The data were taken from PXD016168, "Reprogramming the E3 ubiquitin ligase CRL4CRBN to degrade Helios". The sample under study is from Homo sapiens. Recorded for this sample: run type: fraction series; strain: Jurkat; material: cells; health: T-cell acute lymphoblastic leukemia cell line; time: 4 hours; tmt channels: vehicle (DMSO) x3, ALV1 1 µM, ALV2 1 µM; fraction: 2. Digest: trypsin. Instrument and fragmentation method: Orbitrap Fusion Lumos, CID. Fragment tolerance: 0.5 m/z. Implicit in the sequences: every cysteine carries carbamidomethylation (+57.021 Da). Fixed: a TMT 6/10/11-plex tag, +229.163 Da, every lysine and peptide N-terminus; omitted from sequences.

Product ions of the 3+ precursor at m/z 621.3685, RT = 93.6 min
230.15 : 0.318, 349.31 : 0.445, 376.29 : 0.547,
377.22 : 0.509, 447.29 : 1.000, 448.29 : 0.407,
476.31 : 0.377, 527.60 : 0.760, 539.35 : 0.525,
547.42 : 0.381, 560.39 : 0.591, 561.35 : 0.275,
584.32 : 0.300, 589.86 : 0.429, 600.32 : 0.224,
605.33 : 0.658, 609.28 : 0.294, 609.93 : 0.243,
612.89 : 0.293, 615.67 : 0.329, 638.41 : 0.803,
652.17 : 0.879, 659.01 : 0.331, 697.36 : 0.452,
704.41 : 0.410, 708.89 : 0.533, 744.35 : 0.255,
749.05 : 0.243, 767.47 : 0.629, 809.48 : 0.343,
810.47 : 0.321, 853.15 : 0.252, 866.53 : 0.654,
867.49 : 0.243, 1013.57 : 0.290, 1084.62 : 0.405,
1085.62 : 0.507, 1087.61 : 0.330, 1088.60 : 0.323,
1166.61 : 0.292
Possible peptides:
- HLLTDLQDHLAK | 90%
Modified residues: only the fixed ones | Molecular formula: C78[13C]8H142N20[15N]2O23 | Precursor error: +0.5 ppm | Matched intensity: 39% | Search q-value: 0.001 | Protein match: Ras and Rab interactor-like protein (RINL, Q6ZS11) | Residues: 308-319 | Taxon: Homo sapiens | Precursor neutral mass: 1861.084 Da | Order not fixed by the main ion series: H1-D5, L6-D8
Peak labels: 376.29 is y1 +K, 447.29 is y2 +A, 560.39 is y3 +L, 697.36 is y4 +H, 349.31 is y4++, 527.60 is y7++ +LQD, 809.48 is b5, 652.17 is b9++, 708.89 is b10++ +L, 744.35 is b11++ +A, 615.67 is parent-H2O+++, 448.29 is y2 isotope, 561.35 is y3 isotope